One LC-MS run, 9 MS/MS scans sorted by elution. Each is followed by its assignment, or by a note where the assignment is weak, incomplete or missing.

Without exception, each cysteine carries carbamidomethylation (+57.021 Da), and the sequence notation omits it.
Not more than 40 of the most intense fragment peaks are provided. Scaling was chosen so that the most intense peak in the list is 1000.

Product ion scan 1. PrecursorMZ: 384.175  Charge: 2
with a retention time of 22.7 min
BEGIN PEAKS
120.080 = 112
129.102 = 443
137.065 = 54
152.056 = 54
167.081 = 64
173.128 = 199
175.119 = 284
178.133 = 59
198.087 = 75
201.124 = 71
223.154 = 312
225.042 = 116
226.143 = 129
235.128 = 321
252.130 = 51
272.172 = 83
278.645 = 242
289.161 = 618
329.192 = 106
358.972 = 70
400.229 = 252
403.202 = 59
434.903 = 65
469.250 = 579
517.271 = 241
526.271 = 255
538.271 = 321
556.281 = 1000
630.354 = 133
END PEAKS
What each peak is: y1 175.119, y2 272.172, y3 329.192, y4 400.229, b2 201.124, y5-H3PO4 469.250, y5-H3PO4++ 235.128, y6-H3PO4 556.281, y6-H3PO4++ 278.645, a2 173.128
Rank 1: LSS(ph)AGPR 99%
Mods: phosphorylation on S3
Molecular formula: C28H51N10O13P
Intensity explained: 49%
Protein: ATPase family AAA domain-containing protein 2 (ATAD2, Q6PL18)
Species: Homo sapiens
Residues whose order the peaks leave open: L1-S2

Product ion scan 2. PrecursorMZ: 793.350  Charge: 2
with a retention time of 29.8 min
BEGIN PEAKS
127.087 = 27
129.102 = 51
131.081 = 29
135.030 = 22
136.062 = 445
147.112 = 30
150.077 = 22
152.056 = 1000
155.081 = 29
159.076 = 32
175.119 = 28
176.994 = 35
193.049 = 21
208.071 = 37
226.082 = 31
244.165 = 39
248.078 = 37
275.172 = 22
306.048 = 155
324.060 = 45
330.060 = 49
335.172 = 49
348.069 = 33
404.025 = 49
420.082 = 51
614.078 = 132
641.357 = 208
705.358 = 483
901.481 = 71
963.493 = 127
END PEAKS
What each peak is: y1 147.112, y2 275.172, y6 705.358, y8 901.481, b2 159.076, y1-H2O 129.102, y6-CH4SO 641.357, a2 131.081
Rank 1: SAQGSSS(ph)PVPSM(ox)VQK 60% / SAQGSS(ph)SPVPSM(ox)VQK 20% / SAQGS(ph)SSPVPSM(ox)VQK 10%
Protein: Nuclear pore complex protein Nup214 (NUP214, P35658)
Species: Homo sapiens

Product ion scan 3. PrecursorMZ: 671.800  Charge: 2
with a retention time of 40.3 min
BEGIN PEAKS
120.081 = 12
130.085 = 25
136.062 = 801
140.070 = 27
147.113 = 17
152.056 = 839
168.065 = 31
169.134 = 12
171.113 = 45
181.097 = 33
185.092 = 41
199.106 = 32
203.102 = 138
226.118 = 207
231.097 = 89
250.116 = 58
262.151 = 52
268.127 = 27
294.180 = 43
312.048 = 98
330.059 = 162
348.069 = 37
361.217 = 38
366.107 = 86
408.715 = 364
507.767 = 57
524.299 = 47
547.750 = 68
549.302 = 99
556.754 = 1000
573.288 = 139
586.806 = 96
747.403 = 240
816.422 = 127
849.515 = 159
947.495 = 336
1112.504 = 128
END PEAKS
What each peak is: y1 147.113, y2 294.180, y5 549.302, y7 747.403, y10 1112.504, y10++ 556.754, b2 231.097, y1-NH3 130.085, y8-H3PO4 816.422, y8-H3PO4++ 408.715, y10-H3PO4++ 507.767, y10-H2O++ 547.750, a2 203.102, internal PT-CO 171.113, internal PT-H2O 181.097, internal PS 185.092, internal PT 199.106, internal PTS(ph) 366.107, imm(F) 120.081
Rank 1: TEPTS(ph)PTPSAFK 98%
Mods: phosphorylation on S5
Molecular formula: C56H88N13O23P
Intensity explained: 46%
Protein: Proline and serine-rich protein 1 (PROSER1, Q86XN7)
Species: Homo sapiens
Residues whose order the peaks leave open: T1-E2, P3-S5, P6-T7, P8-A10

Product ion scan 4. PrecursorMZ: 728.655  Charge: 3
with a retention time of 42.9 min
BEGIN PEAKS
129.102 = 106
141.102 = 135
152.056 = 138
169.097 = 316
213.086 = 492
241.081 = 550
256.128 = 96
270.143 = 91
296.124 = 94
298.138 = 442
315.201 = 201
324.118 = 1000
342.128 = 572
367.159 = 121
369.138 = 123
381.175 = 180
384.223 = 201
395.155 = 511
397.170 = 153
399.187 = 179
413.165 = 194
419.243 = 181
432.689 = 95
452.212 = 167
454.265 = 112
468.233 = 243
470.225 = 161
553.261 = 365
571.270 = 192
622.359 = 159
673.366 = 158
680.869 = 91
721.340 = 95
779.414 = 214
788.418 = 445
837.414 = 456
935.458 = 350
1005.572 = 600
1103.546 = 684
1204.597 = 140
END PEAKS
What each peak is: y3 315.201, y8 935.458, y8++ 468.233, y10 1103.546, y11 1204.597, y16++ 837.414, y1-H2O 129.102, y4-H3PO4 384.223, y8-H3PO4++ 419.243, y10-H3PO4 1005.572, y16-H3PO4++ 788.418, b2-H3PO4 241.081, b3-H3PO4 342.128, b4-H3PO4 413.165, internal AP-CO 141.102, internal AP 169.097, internal TAP 270.143, internal PAE 298.138, internal ETAP 399.187, internal PVEK 454.265, internal PAETA 470.225, internal PAETAT 571.270, internal PAPVEK 622.359
Rank 1: (ac)-S(ph)ETAPAETATPAPVEKS(ph)PAK 80% / (ac)-SET(ph)APAETATPAPVEKS(ph)PAK 10%
Protein: Histone H1.5 (H1-5, P16401)
Species: Homo sapiens

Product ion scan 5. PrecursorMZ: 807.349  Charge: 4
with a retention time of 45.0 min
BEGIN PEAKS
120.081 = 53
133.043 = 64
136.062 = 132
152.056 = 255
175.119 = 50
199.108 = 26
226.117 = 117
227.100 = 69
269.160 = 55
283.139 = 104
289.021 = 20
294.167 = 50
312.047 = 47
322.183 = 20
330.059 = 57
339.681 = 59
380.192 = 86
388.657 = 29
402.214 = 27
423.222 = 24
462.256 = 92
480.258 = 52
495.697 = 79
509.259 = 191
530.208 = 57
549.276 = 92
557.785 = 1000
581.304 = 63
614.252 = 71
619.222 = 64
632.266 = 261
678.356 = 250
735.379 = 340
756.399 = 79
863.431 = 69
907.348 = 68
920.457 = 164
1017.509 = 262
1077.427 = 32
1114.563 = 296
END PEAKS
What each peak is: y1 175.119, y2 322.183, y4 480.258, y5 581.304, y6 678.356, y6++ 339.681, y7 735.379, y8 863.431, y9 920.457, y10 1017.509, y10++ 509.259, y11 1114.563, y11++ 557.785, b2 294.167, b6++ 388.657, b7 907.348, y11-NH3++ 549.276, b4-H3PO4 462.256, b8-H2O++ 495.697, b9-H2O 1077.427, b10-H2O++ 619.222, internal PT 199.108, internal PQ 226.117, internal PQG 283.139, internal PPGQ 380.192, internal PQGFSD 632.266, imm(F) 120.081, imm(C(cam)) 133.043
Rank 1: RHS(ph)VSEMTSCPEPQGFSDPPGQGPTGTFR 80% / RHSVS(ph)EMTSCPEPQGFSDPPGQGPTGTFR 15%
Protein: Proline-rich protein 5 (PRR5, P85299)
Species: Homo sapiens

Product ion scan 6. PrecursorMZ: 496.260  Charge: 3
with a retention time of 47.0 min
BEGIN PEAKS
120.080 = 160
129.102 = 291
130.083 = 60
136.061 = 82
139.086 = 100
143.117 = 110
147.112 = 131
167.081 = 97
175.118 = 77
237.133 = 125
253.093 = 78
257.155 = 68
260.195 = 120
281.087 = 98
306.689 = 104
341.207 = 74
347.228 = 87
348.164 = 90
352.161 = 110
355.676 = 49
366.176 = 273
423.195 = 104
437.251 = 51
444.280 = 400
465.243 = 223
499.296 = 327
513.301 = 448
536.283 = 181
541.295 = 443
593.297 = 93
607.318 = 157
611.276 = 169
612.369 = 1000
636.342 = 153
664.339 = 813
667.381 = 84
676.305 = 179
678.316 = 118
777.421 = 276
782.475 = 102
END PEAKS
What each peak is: y1 147.112, y5++ 355.676, b5 593.297, b7 777.421, y1-H2O 129.102
Rank 1: KLLAS(ph)IAEDYRK 75% / KLLASIAEDY(ph)RK 15%
Protein: GTPase-activating protein and VPS9 domain-containing protein 1 (GAPVD1, Q14C86)
Species: Homo sapiens

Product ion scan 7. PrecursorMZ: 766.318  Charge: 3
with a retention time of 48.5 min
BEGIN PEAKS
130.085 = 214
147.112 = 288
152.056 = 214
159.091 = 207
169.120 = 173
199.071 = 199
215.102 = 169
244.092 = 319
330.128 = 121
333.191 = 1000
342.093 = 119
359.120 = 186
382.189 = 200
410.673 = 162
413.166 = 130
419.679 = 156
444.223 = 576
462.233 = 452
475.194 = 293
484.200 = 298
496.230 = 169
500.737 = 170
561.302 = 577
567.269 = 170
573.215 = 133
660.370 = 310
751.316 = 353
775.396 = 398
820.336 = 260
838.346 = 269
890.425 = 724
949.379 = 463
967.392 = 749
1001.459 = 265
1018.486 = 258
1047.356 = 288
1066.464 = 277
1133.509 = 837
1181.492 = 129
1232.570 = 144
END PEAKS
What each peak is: y1 147.112, y2 333.191, y3 462.233, y4 561.302, y5 660.370, y6 775.396, y7 890.425, y8 1018.486, y9 1133.509, y10 1232.570, b3 382.189, b4 496.230, b5 567.269, y1-NH3 130.085, y3-H2O 444.223, y8-NH3 1001.459, y8-H2O++ 500.737, y16-H2O++ 949.379, b6-NH3++ 359.120, b7-H3PO4 751.316, b8-H3PO4 838.346, b8-H3PO4++ 419.679, b9-H3PO4 967.392, b9-H2O 1047.356, b9-H3PO4++ 484.200, b10-H3PO4 1066.464, b11-H3PO4 1181.492, internal VD 215.102, internal DQ 244.092, internal DDV 330.128, imm(W) 159.091
Rank 1: LMHNAS(ph)DSEVDQDDVVEWK 95%
Mods: phosphorylation on S6
Molecular formula: C93H142N25O39PS
Intensity explained: 86%
Protein: Activity-dependent neuroprotector homeobox protein (ADNP, Q9H2P0)
Species: Homo sapiens
Residues whose order the peaks leave open: L1-H3, S6-E9

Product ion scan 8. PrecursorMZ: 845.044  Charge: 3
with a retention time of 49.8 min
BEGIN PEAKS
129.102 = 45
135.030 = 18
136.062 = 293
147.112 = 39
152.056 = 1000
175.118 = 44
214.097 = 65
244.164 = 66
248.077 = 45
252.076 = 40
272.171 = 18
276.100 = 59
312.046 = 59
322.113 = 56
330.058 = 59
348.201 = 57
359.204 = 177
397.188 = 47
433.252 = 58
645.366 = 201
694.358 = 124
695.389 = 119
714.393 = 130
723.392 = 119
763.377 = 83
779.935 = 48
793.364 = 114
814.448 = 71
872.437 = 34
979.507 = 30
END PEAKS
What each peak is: y1 175.118, y3 359.204, y6 793.364, y6++ 397.188, y12++ 694.358, b3 276.100, y6-H3PO4 695.389, y6-H3PO4++ 348.201, y8-H3PO4++ 433.252, y12-H3PO4++ 645.366, y16-H3PO4++ 872.437
Rank 1: AGM(ox)SSNQSISS(ph)PVLDAVPRT(ph)PSR 60% / AGM(ox)SSNQS(ph)ISSPVLDAVPRT(ph)PSR 15% / AGM(ox)SSNQSIS(ph)SPVLDAVPRT(ph)PSR 5% / other 20%

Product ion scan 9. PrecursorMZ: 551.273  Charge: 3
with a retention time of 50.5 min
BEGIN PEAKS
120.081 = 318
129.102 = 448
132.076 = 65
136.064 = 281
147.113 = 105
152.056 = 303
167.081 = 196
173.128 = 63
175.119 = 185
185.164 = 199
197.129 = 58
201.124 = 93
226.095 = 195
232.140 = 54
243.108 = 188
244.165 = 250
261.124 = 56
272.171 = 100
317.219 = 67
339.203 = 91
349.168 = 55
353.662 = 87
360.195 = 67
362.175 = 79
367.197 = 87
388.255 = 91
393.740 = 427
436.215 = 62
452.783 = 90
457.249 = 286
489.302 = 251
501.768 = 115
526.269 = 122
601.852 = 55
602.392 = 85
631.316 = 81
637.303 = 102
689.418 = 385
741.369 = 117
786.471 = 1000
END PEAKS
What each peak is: y1 147.113, y3 317.219, y4 388.255, y5 489.302, y6 602.392, y7 689.418, y8 786.471, y8++ 393.740, b2 243.108, y1-H2O 129.102
Rank 1: NQS(ph)LGQSAPSLTAGLK 70% / NQSLGQS(ph)APSLTAGLK 25%
Protein: Microtubule-associated serine/threonine-protein kinase 2 (MAST2, Q6P0Q8)
Species: Homo sapiens

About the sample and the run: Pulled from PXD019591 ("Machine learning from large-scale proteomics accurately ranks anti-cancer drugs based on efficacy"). The sample was obtained from Homo sapiens. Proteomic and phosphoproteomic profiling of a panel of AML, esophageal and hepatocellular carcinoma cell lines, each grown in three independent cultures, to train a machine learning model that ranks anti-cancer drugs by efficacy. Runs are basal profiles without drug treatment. The proteins had been digested by trypsin. The mass spectrometer was Q Exactive Plus.